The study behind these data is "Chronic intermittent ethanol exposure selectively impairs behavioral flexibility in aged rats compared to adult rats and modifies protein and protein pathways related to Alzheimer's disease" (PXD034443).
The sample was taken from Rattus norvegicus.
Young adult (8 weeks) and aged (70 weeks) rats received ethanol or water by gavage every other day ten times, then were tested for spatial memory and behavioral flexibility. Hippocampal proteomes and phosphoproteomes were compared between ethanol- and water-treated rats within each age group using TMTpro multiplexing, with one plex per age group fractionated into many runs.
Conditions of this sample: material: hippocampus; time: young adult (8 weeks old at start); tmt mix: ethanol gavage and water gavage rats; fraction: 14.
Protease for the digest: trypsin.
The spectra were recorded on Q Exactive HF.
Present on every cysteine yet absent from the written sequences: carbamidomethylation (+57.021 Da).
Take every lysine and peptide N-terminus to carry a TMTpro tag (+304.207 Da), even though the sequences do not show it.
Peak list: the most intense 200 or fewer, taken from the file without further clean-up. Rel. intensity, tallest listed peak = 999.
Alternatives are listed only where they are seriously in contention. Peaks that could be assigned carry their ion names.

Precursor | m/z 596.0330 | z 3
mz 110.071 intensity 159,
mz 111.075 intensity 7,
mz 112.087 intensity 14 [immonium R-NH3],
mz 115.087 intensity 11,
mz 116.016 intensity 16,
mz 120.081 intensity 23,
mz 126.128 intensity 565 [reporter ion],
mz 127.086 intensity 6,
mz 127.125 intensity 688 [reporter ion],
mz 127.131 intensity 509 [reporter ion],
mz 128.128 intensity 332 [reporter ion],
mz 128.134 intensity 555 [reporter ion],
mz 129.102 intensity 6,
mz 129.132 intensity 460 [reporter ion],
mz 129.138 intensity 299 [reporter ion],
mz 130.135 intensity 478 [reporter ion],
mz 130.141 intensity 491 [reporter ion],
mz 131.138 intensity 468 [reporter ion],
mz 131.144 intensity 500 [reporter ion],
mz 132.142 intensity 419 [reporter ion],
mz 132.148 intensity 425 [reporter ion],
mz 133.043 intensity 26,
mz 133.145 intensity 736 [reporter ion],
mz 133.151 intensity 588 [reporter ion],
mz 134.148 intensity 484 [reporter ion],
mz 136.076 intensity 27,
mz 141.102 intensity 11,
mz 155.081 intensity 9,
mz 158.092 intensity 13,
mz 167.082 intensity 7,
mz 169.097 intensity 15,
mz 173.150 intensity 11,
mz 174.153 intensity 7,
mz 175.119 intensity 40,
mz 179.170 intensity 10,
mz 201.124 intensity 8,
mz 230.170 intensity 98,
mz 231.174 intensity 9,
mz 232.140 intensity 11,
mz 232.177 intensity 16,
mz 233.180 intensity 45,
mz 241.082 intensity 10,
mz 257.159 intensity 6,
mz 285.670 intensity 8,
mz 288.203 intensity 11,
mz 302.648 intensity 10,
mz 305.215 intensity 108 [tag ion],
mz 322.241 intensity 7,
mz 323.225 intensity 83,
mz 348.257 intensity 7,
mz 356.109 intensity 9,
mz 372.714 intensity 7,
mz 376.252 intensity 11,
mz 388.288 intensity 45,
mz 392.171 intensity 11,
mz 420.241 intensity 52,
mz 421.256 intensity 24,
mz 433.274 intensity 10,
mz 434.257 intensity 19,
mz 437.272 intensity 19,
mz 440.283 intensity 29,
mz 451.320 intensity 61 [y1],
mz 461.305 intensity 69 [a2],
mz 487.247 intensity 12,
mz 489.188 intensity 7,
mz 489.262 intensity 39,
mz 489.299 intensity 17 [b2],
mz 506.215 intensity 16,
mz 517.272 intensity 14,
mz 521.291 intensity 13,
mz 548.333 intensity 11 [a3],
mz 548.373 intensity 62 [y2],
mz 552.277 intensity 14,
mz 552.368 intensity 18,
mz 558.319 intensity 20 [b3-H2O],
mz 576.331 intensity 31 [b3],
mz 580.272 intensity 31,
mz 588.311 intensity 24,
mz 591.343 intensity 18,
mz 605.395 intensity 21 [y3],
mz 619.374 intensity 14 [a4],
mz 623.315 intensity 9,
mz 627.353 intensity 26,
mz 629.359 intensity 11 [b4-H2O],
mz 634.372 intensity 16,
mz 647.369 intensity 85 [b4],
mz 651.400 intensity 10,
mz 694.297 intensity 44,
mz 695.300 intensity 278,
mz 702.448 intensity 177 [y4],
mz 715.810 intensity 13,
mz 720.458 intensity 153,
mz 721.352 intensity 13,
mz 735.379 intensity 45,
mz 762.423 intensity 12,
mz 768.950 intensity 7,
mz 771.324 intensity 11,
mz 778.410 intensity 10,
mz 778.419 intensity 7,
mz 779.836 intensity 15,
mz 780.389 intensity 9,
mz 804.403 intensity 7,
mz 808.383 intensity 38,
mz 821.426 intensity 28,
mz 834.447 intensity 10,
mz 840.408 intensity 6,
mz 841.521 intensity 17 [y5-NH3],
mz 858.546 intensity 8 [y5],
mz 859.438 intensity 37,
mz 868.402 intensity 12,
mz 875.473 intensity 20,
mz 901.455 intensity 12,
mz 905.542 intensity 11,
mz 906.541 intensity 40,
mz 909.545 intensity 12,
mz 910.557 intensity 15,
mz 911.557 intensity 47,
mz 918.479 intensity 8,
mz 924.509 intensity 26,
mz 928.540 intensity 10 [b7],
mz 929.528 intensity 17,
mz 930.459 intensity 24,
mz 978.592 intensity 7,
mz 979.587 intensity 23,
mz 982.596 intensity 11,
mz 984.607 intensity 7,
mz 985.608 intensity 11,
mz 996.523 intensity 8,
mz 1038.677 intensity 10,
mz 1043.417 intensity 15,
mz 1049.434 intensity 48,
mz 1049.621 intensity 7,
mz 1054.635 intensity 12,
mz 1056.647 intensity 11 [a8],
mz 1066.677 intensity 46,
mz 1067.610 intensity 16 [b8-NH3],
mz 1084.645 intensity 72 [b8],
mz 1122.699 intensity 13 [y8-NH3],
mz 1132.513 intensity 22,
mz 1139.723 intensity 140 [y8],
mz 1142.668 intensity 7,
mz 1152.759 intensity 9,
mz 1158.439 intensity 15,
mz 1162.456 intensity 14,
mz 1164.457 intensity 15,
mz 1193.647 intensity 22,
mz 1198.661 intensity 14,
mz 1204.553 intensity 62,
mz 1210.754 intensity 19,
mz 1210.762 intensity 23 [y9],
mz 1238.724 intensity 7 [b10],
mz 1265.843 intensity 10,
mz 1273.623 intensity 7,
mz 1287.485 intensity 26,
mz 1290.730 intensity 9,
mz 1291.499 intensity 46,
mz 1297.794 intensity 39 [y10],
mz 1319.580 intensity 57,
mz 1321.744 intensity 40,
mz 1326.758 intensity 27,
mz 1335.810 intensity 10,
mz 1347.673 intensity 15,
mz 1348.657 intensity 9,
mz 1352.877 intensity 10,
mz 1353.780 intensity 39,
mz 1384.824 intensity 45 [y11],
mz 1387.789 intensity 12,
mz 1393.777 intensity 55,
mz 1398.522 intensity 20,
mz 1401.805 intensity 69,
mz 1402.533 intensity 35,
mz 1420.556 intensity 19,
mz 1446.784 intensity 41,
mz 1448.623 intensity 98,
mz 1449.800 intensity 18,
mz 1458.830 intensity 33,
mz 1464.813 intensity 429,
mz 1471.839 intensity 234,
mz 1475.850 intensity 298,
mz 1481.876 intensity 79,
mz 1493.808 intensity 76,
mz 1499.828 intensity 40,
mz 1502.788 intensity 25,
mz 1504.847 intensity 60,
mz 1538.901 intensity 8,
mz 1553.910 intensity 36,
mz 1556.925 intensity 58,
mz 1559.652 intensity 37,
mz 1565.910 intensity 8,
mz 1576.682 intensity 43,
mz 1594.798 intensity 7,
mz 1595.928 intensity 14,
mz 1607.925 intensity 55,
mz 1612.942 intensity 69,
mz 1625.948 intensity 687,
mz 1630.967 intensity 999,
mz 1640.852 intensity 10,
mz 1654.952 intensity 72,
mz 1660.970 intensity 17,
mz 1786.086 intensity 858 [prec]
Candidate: PSSAPALRPGPK (high, 90%)
Mass error: +0.8 ppm
Explained intensity: 60%
Bonds covered: 9 of 11
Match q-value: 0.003
Protein's organism: Rattus norvegicus
Residues the ladder does not order: P5-L7